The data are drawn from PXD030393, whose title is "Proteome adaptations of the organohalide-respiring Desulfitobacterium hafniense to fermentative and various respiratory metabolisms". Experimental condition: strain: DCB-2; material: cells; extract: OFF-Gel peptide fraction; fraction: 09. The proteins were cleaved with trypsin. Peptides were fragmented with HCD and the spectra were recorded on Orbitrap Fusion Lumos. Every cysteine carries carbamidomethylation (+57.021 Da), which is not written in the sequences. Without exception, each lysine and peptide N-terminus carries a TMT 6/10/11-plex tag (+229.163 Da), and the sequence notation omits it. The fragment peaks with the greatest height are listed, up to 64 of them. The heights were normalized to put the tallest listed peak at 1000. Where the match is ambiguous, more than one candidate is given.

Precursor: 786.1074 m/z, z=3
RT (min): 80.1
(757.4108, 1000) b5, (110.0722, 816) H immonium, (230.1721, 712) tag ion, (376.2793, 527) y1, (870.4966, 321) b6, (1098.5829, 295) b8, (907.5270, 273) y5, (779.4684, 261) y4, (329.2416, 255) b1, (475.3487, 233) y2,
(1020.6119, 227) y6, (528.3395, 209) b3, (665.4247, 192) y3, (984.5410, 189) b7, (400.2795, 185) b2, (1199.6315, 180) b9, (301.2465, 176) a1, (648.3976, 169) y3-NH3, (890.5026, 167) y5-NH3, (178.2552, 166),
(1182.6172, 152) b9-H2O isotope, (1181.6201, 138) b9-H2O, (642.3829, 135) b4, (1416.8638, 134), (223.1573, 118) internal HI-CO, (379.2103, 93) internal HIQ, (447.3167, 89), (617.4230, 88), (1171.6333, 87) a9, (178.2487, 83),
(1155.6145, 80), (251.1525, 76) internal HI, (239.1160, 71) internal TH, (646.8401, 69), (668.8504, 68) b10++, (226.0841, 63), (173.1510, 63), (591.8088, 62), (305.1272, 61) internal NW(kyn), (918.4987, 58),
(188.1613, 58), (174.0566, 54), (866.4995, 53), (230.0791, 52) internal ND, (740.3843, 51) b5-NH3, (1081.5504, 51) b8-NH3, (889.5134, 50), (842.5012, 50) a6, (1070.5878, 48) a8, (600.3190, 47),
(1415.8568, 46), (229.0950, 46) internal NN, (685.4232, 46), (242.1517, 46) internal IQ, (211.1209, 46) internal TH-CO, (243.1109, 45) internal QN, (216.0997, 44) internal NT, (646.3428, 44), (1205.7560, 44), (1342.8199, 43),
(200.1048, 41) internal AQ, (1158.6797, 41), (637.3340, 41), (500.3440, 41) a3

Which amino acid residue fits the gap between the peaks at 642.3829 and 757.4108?
Observed 115.0279, residue mass 115.0269, matched to aspartate (D).

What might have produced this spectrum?
VAQNDINNTHIQNW(kyn)VK (confidence 90%)